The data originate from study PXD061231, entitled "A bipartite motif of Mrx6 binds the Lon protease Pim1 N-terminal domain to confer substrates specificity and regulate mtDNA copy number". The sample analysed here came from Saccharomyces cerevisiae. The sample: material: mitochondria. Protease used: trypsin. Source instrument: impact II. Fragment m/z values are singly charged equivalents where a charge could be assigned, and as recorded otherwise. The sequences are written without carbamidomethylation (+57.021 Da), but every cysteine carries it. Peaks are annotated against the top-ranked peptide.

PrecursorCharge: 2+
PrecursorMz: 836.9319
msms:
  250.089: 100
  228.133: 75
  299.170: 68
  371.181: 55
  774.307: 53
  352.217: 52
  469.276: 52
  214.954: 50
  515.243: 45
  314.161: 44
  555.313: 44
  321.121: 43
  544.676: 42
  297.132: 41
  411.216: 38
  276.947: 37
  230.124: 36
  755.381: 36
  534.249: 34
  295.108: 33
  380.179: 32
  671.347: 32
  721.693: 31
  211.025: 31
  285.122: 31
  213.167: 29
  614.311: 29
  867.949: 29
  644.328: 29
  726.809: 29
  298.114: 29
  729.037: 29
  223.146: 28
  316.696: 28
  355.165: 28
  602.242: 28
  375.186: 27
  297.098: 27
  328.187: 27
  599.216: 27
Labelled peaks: none
Peptide: not identified
Neutral mass: 1671.849 Da